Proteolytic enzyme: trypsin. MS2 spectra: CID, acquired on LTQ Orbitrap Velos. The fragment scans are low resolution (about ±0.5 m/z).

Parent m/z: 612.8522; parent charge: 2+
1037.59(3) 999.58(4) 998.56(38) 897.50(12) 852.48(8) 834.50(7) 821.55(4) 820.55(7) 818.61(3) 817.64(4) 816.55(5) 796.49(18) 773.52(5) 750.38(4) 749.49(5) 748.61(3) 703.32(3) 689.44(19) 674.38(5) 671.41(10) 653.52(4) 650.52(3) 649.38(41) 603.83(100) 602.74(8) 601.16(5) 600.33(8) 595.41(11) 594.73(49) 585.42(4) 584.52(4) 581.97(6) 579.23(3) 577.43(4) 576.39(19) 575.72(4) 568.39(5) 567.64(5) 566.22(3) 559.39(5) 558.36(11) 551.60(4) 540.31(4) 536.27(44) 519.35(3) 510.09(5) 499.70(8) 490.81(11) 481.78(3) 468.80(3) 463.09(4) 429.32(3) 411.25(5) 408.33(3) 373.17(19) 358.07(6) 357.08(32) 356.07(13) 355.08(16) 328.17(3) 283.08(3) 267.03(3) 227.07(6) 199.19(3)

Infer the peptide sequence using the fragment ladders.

At charge 2+, a precursor m/z of 612.8522 gives a neutral mass of 1223.690 Da.

y fragments, read from the C-terminus, starting with one water and one proton (19.018):
y ion 373.17: +354.15 = a gap, left open
y ion 536.27: +163.10 = Y
y ion 649.38: +113.11 = L/I
y ion 796.49: +147.11 = F
y ion 897.50: +101.01 = T
y ion 998.56: +101.06 = T
Subtracting the last y ion from MH+: 226.14 = a gap that may be E + P, or L/I + L/I (this step gives no order)

With a proton (1.007) as the starting point, the b ladder from the N-terminus reads:
b ion 328.17: +327.16 = a gap, left open
b ion 429.32: +101.15 = T
b ion 576.39: +147.07 = F
b ion 689.44: +113.05 = L/I
b ion 852.48: +163.04 = Y
Gap between the last b ion and the whole peptide (MH+, less water): 354.21 = a gap, left open

These steps get as far as <226.14>TTFLY<354.15>, leaving the gaps open. L is written for L/I.

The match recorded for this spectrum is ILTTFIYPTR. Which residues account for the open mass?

226.14 = IL (calculated 226.168)
354.15 = PTR (calculated 354.202)
The whole peptide comes to 1223.691 Da, against 1223.690 measured.

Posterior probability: 0.99
Marked peaks: p-18^2+ at 603.83 | y4 at 536.27 | y5 at 649.38 | y8 at 998.56 | b6 at 689.44 | b5 at 576.39 | y3 at 373.17 | y6 at 796.49 | y7 at 897.50 | b5-18 at 558.36 | y8-18^2+ at 490.81 | b6-18 at 671.41 | y8^2+ at 499.70 | b7 at 852.48 | b7-18 at 834.50 | b4-18 at 411.25 | b5-18 iso1 at 559.39 | b5 iso1 at 577.43 | y8 iso1 at 999.58 | b3 at 328.17 | a2 at 199.19 | b4 at 429.32 | y5 iso1 at 650.52 | y4-17 at 519.35